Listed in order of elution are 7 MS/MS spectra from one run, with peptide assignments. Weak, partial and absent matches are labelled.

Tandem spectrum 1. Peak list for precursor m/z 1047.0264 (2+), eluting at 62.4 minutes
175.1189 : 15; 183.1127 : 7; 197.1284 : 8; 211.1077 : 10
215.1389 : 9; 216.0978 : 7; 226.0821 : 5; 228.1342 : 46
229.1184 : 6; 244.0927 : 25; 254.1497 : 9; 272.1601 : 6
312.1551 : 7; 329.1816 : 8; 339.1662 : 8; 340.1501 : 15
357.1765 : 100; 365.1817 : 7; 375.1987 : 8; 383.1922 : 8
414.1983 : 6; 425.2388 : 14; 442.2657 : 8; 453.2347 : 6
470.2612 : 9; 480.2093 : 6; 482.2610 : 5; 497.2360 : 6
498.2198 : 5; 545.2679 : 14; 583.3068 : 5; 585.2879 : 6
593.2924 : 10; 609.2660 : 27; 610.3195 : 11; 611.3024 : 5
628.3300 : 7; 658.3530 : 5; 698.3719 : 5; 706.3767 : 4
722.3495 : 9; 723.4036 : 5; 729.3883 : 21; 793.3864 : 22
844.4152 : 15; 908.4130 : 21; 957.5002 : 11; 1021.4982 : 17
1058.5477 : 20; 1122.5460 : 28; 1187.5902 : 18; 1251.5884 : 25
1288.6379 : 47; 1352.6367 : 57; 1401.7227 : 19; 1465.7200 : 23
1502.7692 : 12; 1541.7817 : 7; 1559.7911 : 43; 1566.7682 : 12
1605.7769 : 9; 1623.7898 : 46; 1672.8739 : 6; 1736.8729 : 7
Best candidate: LNQ[Deamidated]IGTLTETLDAISM[Oxidation]AER
Confidence in the match: moderate
Also possible: LN[Deamidated]QIGTLTETLDAISM[Oxidation]AER (very low)
Precursor neutral mass: 2092.038 Da
Identified fragments under the best match: 175.1189: y1; 375.1987: y3; 609.2660: y5; 722.3495: y6; 793.3864: y7; 908.4130: y8; 1021.4982: y9; 1122.5460: y10; 1251.5884: y11; 1352.6367: y12; 1465.7200: y13; 1566.7682: y14; 1623.7898: y15; 1736.8729: y16; 228.1342: b2; 357.1765: b3; 470.2612: b4; 628.3300: b6; 545.2679: y5-CH4SO; 658.3530: y6-CH4SO; 729.3883: y7-CH4SO; 844.4152: y8-CH4SO; 957.5002: y9-CH4SO; 1058.5477: y10-CH4SO; 1187.5902: y11-CH4SO; 1288.6379: y12-CH4SO; 1401.7227: y13-CH4SO; 1502.7692: y14-CH4SO; 1559.7911: y15-CH4SO; 1605.7769: y15-H2O; 1672.8739: y16-CH4SO; 211.1077: b2-NH3; 339.1662: b3-H2O; 340.1501: b3-NH3; 453.2347: b4-NH3; 610.3195: b6-H2O; 611.3024: b6-NH3; 723.4036: b7-H2O; 329.1816: a3; 442.2657: a4; 197.1284: internal TL-H2O; 215.1389: internal TL; 216.0978: internal NQ[Deamidated]-CO; 229.1184: internal LD; 244.0927: internal NQ[Deamidated]; 254.1497: internal IGT-H2O; 272.1601: internal IGT; 414.1983: internal NQ[Deamidated]IG

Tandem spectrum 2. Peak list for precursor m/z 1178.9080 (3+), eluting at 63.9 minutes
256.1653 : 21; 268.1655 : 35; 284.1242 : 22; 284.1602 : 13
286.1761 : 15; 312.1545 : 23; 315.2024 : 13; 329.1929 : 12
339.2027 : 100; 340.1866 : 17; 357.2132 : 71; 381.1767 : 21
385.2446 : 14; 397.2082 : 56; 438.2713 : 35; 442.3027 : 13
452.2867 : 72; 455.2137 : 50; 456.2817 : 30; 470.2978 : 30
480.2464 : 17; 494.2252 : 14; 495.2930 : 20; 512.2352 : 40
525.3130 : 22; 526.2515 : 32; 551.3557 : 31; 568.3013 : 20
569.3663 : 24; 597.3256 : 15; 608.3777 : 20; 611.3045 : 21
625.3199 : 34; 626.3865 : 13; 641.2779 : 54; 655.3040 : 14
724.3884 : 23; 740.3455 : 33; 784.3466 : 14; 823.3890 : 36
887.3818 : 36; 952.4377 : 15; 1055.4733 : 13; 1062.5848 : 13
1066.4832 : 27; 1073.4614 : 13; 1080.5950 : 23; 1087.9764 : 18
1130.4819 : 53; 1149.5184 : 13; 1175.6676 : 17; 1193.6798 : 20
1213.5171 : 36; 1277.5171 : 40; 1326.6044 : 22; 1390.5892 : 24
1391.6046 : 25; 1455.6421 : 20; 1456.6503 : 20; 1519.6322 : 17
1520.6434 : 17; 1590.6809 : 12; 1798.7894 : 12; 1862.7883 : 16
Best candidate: AIATIVGPELDIPAPDVGTN[Deamidated]AEIMAWM[Oxidation]VDEYSK with an M+1 precursor
Confidence in the match: moderate
Also possible: AIATIVGPELDIPAPDVGTNAEIMAWM[Oxidation]VDEYSK with an M+2 precursor (very low)
Precursor neutral mass: 3533.702 Da (M+1 peak)
Identified fragments under the best match: 397.2082: y3; 526.2515: y4; 641.2779: y5; 740.3455: y6; 887.3818: y7; 1073.4614: y8; 256.1653: b3; 357.2132: b4; 470.2978: b5; 569.3663: b6; 626.3865: b7; 1080.5950: b11; 1193.6798: b12; 823.3890: y7-CH4SO; 339.2027: b4-H2O; 452.2867: b5-H2O; 551.3557: b6-H2O; 608.3777: b7-H2O; 1062.5848: b11-H2O; 1175.6676: b12-H2O; 442.3027: a5; 268.1655: internal IAT-H2O; 284.1242: internal GPE; 286.1761: internal IAT; 312.1545: internal PDV; 340.1866: internal PEL; 381.1767: internal PAPD; 385.2446: internal ATIV; 455.2137: internal PELD; 480.2464: internal PAPDV; 568.3013: internal PELDI

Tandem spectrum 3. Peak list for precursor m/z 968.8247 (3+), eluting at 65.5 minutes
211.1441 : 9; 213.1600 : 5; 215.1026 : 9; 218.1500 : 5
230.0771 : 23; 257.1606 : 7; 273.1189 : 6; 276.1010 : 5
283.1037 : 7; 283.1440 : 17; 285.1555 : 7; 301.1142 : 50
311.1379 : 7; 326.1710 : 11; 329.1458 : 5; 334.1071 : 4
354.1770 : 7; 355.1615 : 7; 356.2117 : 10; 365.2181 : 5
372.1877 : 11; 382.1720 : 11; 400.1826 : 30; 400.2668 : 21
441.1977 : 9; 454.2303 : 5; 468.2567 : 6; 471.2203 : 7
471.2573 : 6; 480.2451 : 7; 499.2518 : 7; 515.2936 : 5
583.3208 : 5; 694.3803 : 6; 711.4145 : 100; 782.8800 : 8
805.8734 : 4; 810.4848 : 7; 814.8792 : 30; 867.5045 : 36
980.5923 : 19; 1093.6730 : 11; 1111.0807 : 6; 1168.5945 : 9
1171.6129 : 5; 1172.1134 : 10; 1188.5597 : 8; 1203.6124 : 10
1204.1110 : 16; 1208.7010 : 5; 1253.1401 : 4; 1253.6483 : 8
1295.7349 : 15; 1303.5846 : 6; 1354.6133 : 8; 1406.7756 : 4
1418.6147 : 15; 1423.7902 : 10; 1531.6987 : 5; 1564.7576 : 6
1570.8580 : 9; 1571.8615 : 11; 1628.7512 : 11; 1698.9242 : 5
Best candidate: VDGGAVANN[Deamidated]FLM[Oxidation]QFQSDILGVPVDRPK
Confidence in the match: moderate
Also possible: VDGGAVAN[Deamidated]NFLM[Oxidation]QFQSDILGVPVDRPK (very low); VDGGAVANNFLM[Oxidation]Q[Deamidated]FQSDILGVPVDRPK (very low)
Precursor neutral mass: 2903.452 Da
Identified fragments under the best match: 400.2668: y3; 515.2936: y4; 711.4145: y6; 356.2117: y6²⁺; 810.4848: y7; 867.5045: y8; 980.5923: y9; 1093.6730: y10; 1208.7010: y11; 1295.7349: y12; 1423.7902: y13; 1570.8580: y14; 1698.9242: y15; 1203.6124: y21²⁺; 1253.1401: y22²⁺; 215.1026: b2; 329.1458: b4; 400.1826: b5; 499.2518: b6; 1406.7756: y13-NH3; 1171.6129: y21-CH4SO²⁺; 311.1379: b4-H2O; 382.1720: b5-H2O; 372.1877: a5; 471.2573: a6; 230.0771: internal NN[Deamidated]; 276.1010: internal M[Oxidation]Q; 285.1555: internal VAN; 301.1142: internal ANN[Deamidated]; 468.2567: internal PVDR; 1172.1134: y21-CH4SO²⁺ 13C; 1204.1110: y21²⁺ 13C; 1253.6483: y22²⁺ 13C; 1571.8615: y14 13C

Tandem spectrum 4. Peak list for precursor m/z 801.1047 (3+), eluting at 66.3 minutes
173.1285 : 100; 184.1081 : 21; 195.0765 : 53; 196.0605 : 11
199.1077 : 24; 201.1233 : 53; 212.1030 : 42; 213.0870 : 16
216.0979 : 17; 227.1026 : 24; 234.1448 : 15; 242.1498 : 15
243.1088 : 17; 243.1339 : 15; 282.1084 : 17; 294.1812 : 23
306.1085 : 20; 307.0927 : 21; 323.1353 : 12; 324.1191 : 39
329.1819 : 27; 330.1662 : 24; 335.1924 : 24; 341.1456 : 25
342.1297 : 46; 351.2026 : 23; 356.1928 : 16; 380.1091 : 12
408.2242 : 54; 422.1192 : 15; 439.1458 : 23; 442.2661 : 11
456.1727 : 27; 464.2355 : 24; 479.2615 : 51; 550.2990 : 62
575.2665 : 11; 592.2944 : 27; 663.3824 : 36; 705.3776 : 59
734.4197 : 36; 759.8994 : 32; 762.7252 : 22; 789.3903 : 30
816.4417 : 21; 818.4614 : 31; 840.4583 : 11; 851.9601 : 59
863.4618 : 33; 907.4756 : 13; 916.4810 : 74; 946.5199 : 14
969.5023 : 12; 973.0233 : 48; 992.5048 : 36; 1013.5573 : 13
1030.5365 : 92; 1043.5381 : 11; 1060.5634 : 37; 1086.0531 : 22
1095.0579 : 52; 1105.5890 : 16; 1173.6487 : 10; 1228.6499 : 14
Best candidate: TVQIVKDVESQINQILQETSK with an M+1 precursor
Confidence in the match: very low
Also possible: TVQIVKDVESQ[Deamidated]INQILQETSK (very low); TVQ[Deamidated]IVKDVESQINQILQETSK (very low)
Precursor neutral mass: 2400.292 Da (M+1 peak)
Identified fragments under the best match: 234.1448: y2; 335.1924: y3; 464.2355: y4; 592.2944: y5; 705.3776: y6; 818.4614: y7; 946.5199: y8; 1060.5634: y9; 1173.6487: y10; 201.1233: b2; 329.1819: b3; 442.2661: b4; 550.2990: b10²⁺; 575.2665: y5-NH3; 1043.5381: y9-NH3; 173.1285: a2; 356.1928: internal QIN

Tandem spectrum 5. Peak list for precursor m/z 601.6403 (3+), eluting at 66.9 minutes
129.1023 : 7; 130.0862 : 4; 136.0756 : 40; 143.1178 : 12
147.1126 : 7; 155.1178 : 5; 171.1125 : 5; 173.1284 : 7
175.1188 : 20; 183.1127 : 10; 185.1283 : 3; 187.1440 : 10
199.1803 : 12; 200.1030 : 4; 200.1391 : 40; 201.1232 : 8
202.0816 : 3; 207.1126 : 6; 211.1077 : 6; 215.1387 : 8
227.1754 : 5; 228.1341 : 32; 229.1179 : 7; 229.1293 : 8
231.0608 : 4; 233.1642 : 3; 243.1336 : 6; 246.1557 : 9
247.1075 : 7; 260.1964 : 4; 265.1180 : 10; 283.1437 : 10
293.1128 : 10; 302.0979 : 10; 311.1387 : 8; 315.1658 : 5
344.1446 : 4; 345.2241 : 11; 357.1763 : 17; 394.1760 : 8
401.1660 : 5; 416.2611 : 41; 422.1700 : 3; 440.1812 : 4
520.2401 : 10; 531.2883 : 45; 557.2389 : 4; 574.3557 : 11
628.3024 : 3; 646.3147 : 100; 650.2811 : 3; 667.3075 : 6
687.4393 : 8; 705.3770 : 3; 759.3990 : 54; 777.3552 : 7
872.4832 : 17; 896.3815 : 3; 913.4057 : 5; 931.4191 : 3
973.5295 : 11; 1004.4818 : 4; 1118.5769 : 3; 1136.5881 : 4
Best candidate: NLQ[Deamidated]YFYTLIDDAVAR
Confidence in the match: high
Also possible: N[Deamidated]LQYFYTLIDDAVAR (very low)
Precursor neutral mass: 1801.899 Da
Identified fragments under the best match: 175.1188: y1; 246.1557: y2; 345.2241: y3; 416.2611: y4; 531.2883: y5; 646.3147: y6; 759.3990: y7; 872.4832: y8; 973.5295: y9; 1136.5881: y10; 228.1341: b2; 357.1763: b3; 520.2401: b4; 667.3075: b5; 931.4191: b7; 229.1293: y2-NH3; 628.3024: y6-H2O; 1118.5769: y10-H2O; 211.1077: b2-NH3; 650.2811: b5-NH3; 913.4057: b7-H2O; 200.1391: a2; 143.1178: internal AV-CO; 171.1125: internal AV; 187.1440: internal TL-CO; 199.1803: internal LI-CO; 201.1232: internal ID-CO; 215.1387: internal TL; 227.1754: internal LI; 229.1179: internal ID; 231.0608: internal DD; 243.1336: internal LQ[Deamidated]; 247.1075: internal YT-H2O; 265.1180: internal YT; 283.1437: internal YF-CO; 293.1128: internal Q[Deamidated]Y; 302.0979: internal DDA; 311.1387: internal YF; 344.1446: internal IDD; 401.1660: internal DDAV; 440.1812: internal Q[Deamidated]YF; 136.0756: Y immonium

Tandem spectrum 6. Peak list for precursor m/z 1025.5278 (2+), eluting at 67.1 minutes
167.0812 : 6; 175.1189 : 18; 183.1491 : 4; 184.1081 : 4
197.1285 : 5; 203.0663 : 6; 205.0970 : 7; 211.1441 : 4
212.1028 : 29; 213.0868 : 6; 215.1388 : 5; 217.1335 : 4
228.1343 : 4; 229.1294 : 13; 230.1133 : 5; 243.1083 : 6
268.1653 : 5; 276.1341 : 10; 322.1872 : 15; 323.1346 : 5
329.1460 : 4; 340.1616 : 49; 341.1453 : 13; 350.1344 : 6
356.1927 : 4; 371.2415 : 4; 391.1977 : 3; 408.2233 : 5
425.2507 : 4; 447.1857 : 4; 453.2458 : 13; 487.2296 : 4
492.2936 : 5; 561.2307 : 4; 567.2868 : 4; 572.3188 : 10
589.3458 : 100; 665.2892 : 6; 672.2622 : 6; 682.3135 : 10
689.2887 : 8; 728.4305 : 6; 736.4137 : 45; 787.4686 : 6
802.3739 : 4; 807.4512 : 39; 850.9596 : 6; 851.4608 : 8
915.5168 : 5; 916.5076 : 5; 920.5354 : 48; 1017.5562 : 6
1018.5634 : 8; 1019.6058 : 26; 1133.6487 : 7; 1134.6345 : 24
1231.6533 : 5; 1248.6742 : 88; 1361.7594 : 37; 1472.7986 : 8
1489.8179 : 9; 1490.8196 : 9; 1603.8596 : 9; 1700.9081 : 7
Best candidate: SDFPNQINN[Deamidated]VLAFPGIFR
Confidence in the match: high
Also possible: SDFPNQIN[Deamidated]NVLAFPGIFR (very low)
Precursor neutral mass: 2049.041 Da
Identified fragments under the best match: 175.1189: y1; 322.1872: y2; 492.2936: y4; 589.3458: y5; 736.4137: y6; 807.4512: y7; 920.5354: y8; 1019.6058: y9; 1134.6345: y10; 1248.6742: y11; 1361.7594: y12; 1489.8179: y13; 1603.8596: y14; 1700.9081: y15; 850.9596: y15²⁺; 203.0663: b2; 350.1344: b3; 447.1857: b4; 561.2307: b5; 689.2887: b6; 802.3739: b7; 572.3188: y5-NH3; 1231.6533: y11-NH3; 1472.7986: y13-NH3; 672.2622: b6-NH3; 184.1081: internal PN-CO; 212.1028: internal PN; 228.1343: internal IN; 243.1083: internal NQ; 268.1653: internal PGI; 329.1460: internal NN[Deamidated]V; 340.1616: internal PNQ; 356.1927: internal NQI; 453.2458: internal PNQI; 487.2296: internal FPNQ; 567.2868: internal PNQIN; 682.3135: internal PNQINN[Deamidated]; 851.4608: y15²⁺ 13C; 1490.8196: y13 13C

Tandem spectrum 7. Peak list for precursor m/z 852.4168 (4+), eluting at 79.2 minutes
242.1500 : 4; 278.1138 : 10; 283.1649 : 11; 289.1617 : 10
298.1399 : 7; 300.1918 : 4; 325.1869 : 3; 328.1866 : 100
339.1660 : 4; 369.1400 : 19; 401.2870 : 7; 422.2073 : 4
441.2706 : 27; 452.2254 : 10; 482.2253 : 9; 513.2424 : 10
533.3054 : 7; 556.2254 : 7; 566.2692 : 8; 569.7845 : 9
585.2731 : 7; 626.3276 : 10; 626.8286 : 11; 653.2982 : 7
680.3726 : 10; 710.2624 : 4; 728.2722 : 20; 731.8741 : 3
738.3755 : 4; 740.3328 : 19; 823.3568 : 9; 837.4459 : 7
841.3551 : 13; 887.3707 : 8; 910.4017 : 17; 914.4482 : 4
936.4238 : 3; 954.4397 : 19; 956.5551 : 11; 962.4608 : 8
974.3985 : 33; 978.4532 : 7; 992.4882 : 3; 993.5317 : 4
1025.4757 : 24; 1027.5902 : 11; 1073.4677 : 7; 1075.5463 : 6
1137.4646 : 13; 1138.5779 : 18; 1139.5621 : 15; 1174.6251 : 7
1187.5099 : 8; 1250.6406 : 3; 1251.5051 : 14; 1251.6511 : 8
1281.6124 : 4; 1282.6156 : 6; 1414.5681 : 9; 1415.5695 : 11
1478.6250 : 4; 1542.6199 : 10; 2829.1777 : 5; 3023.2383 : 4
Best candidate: DVLLPEAEEGDILAILATGAYNYSM[Oxidation]SSNYNR with an M+1 precursor
Confidence in the match: high
Also possible: n/a
Precursor neutral mass: 3405.638 Da (M+1 peak)
Identified fragments: 289.1617: y2; 452.2254: y3; 566.2692: y4; 653.2982: y5; 740.3328: y6; 887.3707: y7; 974.3985: y8; 1137.4646: y9; 1251.5051: y10; 1414.5681: y11; 1542.6199: y13; 328.1866: b3; 441.2706: b4; 1281.6124: b12; 910.4017: y8-CH4SO; 1073.4677: y9-CH4SO; 1187.5099: y10-CH4SO; 1478.6250: y13-CH4SO; 300.1918: a3; 298.1399: internal PEA; 556.2254: internal PEAEE; 1282.6156: b12 13C; 1415.5695: y11 13C

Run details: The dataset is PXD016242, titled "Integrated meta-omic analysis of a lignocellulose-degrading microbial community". Conditions of this sample: organism: SEM1b microbial consortium (Ruminiclostridium thermocellum, Coprothermobacter proteolyticus, Methanothermobacter thermautotrophicus and others); material: cells from culture; medium: spruce cellulose medium; time: 23 h. Digest: trypsin. Spectra were acquired by HCD fragmentation; the instrument was Q Exactive.